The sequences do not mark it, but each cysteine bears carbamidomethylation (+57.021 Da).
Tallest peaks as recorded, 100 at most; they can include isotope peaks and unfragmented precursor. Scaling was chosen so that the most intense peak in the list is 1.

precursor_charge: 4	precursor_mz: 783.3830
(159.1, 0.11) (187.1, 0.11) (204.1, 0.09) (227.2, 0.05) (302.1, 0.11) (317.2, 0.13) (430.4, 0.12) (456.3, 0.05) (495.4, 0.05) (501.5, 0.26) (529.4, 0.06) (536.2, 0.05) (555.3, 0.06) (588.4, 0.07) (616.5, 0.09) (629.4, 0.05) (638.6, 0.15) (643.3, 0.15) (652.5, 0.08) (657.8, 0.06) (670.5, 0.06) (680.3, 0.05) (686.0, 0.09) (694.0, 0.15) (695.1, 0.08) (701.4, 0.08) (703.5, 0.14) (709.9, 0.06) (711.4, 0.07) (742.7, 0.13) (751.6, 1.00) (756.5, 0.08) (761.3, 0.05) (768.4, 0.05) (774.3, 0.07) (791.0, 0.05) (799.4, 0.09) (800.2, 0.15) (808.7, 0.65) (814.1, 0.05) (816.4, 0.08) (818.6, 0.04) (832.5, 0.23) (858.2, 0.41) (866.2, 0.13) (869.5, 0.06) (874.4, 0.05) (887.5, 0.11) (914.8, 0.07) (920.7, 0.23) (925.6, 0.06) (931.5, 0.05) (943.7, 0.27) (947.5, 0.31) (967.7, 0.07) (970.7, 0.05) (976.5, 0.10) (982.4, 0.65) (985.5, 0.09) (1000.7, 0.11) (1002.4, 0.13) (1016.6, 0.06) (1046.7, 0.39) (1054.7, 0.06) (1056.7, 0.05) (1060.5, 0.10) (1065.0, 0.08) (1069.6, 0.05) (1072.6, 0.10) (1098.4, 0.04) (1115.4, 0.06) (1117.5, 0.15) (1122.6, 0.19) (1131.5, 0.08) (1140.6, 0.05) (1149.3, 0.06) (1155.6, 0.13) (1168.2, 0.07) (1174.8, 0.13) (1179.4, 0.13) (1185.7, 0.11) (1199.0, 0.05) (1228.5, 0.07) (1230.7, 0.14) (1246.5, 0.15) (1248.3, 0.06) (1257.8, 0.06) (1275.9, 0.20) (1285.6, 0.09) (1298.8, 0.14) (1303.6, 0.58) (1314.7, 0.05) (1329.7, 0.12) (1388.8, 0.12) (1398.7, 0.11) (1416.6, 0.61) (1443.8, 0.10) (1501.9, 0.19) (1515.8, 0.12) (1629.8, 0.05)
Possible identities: {"GEDAYTHLDEDGLVNPETKVDESSVLLGK": "very strong, 99%"}
Mods: none
Elemental formula: C134H212N34O52
Calculated mass: 3129.4990 Da
Mass error: +1.2 ppm
Matched intensity: 61%
Bonds covered: 23 of 28
Order not fixed by the main ion series: G1-E2, A4-Y5, T6-H7, P16-E17, G28-K29
Peak identities: a2+ or y3++ 159.1 | b2+ 187.1 | y2+ 204.1 | b3+ 302.1 | y3+ 317.2 | y4+ 430.4 | y5+ 529.4 | b5+ 536.2 | y6+ 616.5 | y12++ 638.6 | b12++ 652.5 | y7+ 703.5 | y14++ 751.6 | b7+ 774.3 | y15++ 808.7 | y8+ 832.5 | y16++ 858.2 | y24+++ 866.2 | b8+ 887.5 | y9+ 947.5 | y27+++ 982.4 | y19++ 1000.7 | b9+ 1002.4 | y10+ 1046.7 | y21++ 1122.6 | b10+ 1131.5 | y11+ 1174.8 | y22++ 1179.4 | b11-H2O+ 1228.5 | b11+ 1246.5 | y12-H2O+ 1257.8 | y12+ 1275.9 | b12-H2O+ 1285.6 | b12+ 1303.6 | b26-H2O++ or b13-H2O+ 1398.7 | b13+ 1416.6 | y14+ 1501.9 | b14+ 1515.8 | b15+ 1629.8

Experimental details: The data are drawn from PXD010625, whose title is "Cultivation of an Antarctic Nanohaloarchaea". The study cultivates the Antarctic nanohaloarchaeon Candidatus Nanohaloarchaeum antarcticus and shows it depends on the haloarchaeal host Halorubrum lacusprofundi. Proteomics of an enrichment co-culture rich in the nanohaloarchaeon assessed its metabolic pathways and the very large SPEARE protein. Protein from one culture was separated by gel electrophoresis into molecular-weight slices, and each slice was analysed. Sample conditions: run type: fraction series; organism: Candidatus Nanohaloarchaeum antarcticus with Halorubrum lacusprofundi (enrichment co-culture); material: cells (whole cell protein extract); extract: SDS-PAGE gel slice, in-gel trypsin digest; fraction: gel slice 52-95 kDa. The peptides come from proteins digested with trypsin. These spectra were measured on Orbitrap Fusion Lumos. Fragment tolerance: 0.5 m/z.